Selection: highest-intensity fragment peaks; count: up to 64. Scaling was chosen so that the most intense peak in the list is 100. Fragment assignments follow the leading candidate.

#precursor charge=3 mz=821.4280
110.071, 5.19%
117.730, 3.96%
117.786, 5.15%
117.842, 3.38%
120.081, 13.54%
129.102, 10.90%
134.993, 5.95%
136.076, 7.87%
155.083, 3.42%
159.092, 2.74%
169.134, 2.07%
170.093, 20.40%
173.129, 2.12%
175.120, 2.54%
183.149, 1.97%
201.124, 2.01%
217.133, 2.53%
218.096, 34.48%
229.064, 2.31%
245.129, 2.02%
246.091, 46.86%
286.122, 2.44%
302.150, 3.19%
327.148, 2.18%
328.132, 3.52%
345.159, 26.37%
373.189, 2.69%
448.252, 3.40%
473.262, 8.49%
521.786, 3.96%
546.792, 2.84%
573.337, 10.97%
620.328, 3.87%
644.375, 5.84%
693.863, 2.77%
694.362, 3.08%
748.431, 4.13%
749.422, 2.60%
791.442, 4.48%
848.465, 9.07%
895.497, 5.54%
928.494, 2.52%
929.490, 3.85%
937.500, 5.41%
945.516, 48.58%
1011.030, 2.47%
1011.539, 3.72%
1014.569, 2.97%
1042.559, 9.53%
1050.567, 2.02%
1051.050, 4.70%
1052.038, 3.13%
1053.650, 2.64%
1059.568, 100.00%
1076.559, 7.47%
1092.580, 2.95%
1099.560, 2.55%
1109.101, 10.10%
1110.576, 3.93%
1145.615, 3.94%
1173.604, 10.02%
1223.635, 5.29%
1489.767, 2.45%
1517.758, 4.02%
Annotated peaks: 175.12 (y1 +R), 573.34 (y5), 644.38 (y6 +A), 791.44 (y7 +F), 848.47 (y8 +G), 945.52 (y9 +P), 473.26 (y9^2), 1076.56 (y10 +M), 1223.64 (y11 +F), 937.50 (y16^2), 1011.03 (y17^2 +F), 1059.57 (y18^2 +P), 1109.10 (y19^2 +V), 246.09 (b2 +NM), 345.16 (b3 +V), 1092.58 (b9), 546.79 (b9^2), 620.33 (b10^2 +F), 693.86 (b11^2 +F), 1517.76 (b12 +M), 928.49 (y9-NH3), 1051.05 (y18-NH3^2), 229.06 (b2-NH3), 327.15 (b3-H2O), 328.13 (b3-NH3), 218.10 (a2), 1489.77 (a12), 155.08 (internal PG), 217.13 (internal PF-CO), 245.13 (internal PF), 286.12 (internal MPG), 302.15 (internal PGF), 373.19 (internal PGFA), 748.43 (internal PFPRLH), 110.07 (imm(H)), 120.08 (imm(F)), 694.36 (b11^2 13C), 1011.54 (y17^2 13C)
Candidate peptides: {"NMVPFPRLHFFMPGFAPLTSR": 0.99}
Precursor mass error: +2.9 ppm
Backbone bonds with an ion: 13 of 20
Precursor neutral mass: 2461.262 Da
Order taken from the database: N1-M2, P6-H9, P17-S20

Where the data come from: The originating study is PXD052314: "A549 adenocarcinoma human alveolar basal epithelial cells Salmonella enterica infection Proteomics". Species in the dataset: Escherichia coli and Homo sapiens. Recorded for this sample: strain: A549; material: cells. Peptides analyzed as is, no protease digest. Setup: Orbitrap Exploris 480, HCD.